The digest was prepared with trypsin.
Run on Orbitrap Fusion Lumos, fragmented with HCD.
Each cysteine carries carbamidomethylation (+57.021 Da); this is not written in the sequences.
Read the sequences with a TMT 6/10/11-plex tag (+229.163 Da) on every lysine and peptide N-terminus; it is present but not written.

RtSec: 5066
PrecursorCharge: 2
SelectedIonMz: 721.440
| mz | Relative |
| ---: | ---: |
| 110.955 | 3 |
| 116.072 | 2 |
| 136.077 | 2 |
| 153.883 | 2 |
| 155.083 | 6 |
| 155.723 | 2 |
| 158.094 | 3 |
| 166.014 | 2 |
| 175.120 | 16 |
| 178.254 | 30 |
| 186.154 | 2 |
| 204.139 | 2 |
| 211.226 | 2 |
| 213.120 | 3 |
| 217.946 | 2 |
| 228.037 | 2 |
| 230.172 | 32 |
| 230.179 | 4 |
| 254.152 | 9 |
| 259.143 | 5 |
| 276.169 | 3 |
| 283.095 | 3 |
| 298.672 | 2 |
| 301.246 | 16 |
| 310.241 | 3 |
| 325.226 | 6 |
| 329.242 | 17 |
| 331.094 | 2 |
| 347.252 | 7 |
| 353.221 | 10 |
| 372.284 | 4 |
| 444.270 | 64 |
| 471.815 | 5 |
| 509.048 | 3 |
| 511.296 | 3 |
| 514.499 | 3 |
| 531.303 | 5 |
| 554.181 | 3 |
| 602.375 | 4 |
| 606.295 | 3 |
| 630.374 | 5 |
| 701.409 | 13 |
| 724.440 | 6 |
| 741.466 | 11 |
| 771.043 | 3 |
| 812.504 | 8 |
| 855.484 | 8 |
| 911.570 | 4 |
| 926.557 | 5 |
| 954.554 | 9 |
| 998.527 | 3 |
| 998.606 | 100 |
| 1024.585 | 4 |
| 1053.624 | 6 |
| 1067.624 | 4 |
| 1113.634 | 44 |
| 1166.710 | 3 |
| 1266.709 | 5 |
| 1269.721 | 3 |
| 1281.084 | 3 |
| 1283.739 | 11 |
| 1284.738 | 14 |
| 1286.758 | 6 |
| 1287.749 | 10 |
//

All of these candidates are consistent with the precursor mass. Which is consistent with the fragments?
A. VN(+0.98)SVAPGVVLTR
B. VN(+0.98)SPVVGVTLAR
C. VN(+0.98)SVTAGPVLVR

Answer: A

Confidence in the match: secure
Annotated peaks:
155.083,int(PG)
158.094,y1-NH3
175.120,y1
230.172,intact tag
254.152,int(PGV)
259.143,y2-NH3
276.169,y2
301.246,a1
329.242,b1
353.221,int(PGVV)
444.270,b2
531.303,b3
602.375,a4
630.374,b4
701.409,b5
724.440,y7-NH3
741.466,y7
812.504,y8
855.484,b7
911.570,y9
926.557,a8
954.554,b8
998.606,y10
1053.624,b9
1113.634,y11
1166.710,b10